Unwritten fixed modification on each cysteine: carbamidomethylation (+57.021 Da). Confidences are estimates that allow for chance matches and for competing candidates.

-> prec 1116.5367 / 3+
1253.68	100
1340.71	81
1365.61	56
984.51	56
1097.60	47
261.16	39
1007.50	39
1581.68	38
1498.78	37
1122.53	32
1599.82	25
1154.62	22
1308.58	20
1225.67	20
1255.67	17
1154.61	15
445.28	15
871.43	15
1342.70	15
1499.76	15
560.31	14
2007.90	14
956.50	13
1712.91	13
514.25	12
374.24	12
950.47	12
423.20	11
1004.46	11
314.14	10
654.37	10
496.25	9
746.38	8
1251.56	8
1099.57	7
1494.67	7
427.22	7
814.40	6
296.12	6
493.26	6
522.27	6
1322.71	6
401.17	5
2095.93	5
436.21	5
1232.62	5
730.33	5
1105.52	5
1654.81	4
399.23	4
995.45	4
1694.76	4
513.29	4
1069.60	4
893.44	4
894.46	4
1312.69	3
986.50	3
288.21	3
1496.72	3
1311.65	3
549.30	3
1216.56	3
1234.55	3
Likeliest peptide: RGAQQLCGILGVSPSELSEGGEDGGFWDALGGK (prob. 0.99)
Molecular formula: C143H223N41O50S | Calculated monoisotopic mass: 3346.5888 Da | Precursor mass error: -0.2 ppm | Explained intensity: 73% | Cleavages seen: 23 of 32 | From protein: Gelsolin (gsna, A0A8M9P366) | Protein positions: 573-605 | Organism: Danio rerio | Residues the ladder does not order: R1-L6, P14-E16, G31-K33
Peak identities: 1253.68 = b(12) | 1340.71 = b(13) | 1365.61 = y(14) | 984.51 = b(9) | 1097.60 = b(10) | 261.16 = y(3) | 1007.50 = y(10) | 1581.68 = y(16) | 1122.53 = y(11) | 1308.58 = y(13) | 1154.61 = b(11) | 445.28 = y(5) | 871.43 = b(8) | 560.31 = y(6) | 2007.90 = y(20) | 514.25 = PSELS internal | 374.24 = y(4) | 950.47 = y(9) | 1004.46 = y(20)++ | 314.14 = PSE internal | 654.37 = b(6) | 746.38 = y(7) | 1251.56 = y(12) | 1494.67 = y(15) | 427.22 = PSEL internal | 814.40 = b(7) | 296.12 = PSE-H2O internal | 1322.71 = b(13)-H2O | 401.17 = SPSE internal | 436.21 = b(8)++ | 995.45 = y(20)-H2O++ | 1694.76 = y(17) | 1069.60 = a(10) | 893.44 = y(8) | 549.30 = b(10)++ | 1234.55 = y(12)-NH3

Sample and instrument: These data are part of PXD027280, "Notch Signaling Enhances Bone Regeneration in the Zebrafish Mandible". Taxon: Danio rerio. Recorded for this sample: material: regenerating mandible tissue. The digest was prepared with trypsin. Note that the instrument was Q Exactive HF. Multiply charged fragments may be listed at their singly charged m/z, since the data were charge-deconvoluted.